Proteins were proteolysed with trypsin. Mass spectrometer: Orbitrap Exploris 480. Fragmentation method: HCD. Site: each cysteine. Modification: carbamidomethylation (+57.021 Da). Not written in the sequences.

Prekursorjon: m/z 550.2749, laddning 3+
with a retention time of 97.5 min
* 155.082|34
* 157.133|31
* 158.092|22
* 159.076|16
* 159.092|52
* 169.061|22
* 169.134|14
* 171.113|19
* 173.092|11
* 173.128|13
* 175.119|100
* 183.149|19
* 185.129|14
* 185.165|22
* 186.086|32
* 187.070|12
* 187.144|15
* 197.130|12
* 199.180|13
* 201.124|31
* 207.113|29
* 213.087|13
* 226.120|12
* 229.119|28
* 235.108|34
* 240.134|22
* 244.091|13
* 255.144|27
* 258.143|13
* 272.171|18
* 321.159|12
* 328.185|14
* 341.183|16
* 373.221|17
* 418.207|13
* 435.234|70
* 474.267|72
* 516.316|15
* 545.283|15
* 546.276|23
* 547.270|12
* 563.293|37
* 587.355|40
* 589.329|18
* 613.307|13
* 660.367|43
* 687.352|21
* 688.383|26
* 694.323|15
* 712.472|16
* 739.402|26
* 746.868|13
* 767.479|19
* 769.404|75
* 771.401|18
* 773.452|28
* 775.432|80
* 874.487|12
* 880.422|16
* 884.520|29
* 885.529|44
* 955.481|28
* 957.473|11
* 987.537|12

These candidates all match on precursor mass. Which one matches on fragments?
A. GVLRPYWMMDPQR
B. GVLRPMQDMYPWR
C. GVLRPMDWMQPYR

Result: C, GVLRPMDWMQPYR. Matched b and y ions by option: 2 for A, 2 for B and 7 for C.

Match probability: 99%
Fragment annotation:
158.092,y1-NH3
159.092,immonium W
175.119,y1
321.159,y2-NH3
418.207,y3-NH3
435.234,y3
545.283,y4-H2O
563.293,y4
746.868,y11++
769.404,b7
880.422,y6
955.481,b8